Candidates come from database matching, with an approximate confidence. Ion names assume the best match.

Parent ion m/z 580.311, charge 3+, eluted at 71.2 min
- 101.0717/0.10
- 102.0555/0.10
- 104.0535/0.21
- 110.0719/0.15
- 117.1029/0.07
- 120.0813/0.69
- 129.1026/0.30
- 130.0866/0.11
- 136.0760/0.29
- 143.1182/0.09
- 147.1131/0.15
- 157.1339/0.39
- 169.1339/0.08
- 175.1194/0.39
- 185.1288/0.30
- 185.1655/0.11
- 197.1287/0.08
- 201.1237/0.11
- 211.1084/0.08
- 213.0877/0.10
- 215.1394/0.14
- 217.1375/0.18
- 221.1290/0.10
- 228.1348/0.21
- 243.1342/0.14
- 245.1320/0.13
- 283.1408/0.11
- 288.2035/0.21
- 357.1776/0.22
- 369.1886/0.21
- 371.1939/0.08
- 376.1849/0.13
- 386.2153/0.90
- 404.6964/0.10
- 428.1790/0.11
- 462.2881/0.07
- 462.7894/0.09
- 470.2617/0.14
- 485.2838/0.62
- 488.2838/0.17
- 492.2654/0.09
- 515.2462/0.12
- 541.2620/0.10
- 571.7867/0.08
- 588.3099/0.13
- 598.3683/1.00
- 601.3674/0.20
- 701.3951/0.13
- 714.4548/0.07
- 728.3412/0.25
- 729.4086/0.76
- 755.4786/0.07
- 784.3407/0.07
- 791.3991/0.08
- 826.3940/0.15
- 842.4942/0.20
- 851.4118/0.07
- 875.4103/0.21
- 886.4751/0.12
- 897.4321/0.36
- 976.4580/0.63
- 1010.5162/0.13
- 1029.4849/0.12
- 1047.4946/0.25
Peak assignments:
ion	m/z
y1 +R	175.12
y3 +PN	386.22
y4 +V	485.28
y5 +L	598.37
y6 +M	729.41
y7 +L	842.49
b2 +VQ	228.13
b3 +E	357.18
b4 +L	470.26
b8	826.39
b9 +A	897.43
b10 +L	1010.52
y3-NH3	369.19
b2-NH3	211.11
internal AL-CO	157.13
internal VP-CO	169.13
internal AL	185.13
internal VP	197.13
internal PD	213.09
internal EL-CO	215.14
internal LM-CO	217.14
internal EL	243.13
internal LM	245.13
internal QEL	371.19
internal PDSGA	428.18
internal PDSGAL	541.26
Imm-Q	101.07
Imm-E	102.06
Imm-M	104.05
Ranked matches:
  VQELPDSGALMLVPNR - 99%
Modified residues: none
Elemental formula: C75H127N21O24S
Backbone bonds with an ion: 10 of 15
From protein: AP-4 complex subunit beta-1 (AP4B1, Q9Y6B7)
Taxon: Homo sapiens

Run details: This sample is of Homo sapiens origin. Recorded for this sample: material: kidney tissue; method: LC-MS/MS, Q Exactive HF. Digestion protease: trypsin. The peptide ions were fragmented by HCD.